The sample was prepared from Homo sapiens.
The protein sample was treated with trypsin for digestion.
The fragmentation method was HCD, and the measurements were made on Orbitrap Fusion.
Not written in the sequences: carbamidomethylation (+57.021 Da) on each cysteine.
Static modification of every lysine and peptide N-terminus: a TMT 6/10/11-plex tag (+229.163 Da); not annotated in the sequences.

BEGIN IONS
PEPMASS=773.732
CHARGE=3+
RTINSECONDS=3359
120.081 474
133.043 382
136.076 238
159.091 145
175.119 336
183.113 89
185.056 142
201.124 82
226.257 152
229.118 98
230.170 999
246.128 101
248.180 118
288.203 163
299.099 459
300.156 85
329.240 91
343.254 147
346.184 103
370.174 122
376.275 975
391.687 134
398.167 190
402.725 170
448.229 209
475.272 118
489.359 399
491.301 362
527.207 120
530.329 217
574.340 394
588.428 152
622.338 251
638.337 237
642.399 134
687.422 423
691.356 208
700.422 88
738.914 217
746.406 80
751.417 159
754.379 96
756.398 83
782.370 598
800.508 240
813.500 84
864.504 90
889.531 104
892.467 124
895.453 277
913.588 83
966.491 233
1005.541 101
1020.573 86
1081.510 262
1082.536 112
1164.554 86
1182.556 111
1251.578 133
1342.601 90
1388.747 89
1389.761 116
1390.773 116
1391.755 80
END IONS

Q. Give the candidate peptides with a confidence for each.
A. SGTFCLADTCLLLM[+15.9949]DK, probability 0.99

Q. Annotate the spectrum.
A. imm F (120.081), imm C(cam) (133.043), cleaved tag (230.170), internal LAD (300.156), y1 (376.275), b3 (475.272), y2 (491.301), y3-CH4SO (574.340), b4 (622.338), y3 (638.337), y4-CH4SO (687.422), y4 (751.417), a5 (754.379), b5 (782.370), y5-CH4SO (800.508), y5 (864.504), b6 (895.453), y6-CH4SO (913.588), b7 (966.491), b8 (1081.510), b9-H2O (1164.554), b9 (1182.556), b10 (1342.601)

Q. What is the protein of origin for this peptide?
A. Tyrosine-protein phosphatase non-receptor type 1 (PTPN1, P18031), residues 222 to 237.

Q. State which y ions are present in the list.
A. y1, y2, y3, y4 and y5.

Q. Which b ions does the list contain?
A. b3, b4, b5, b6, b7, b8, b9 and b10.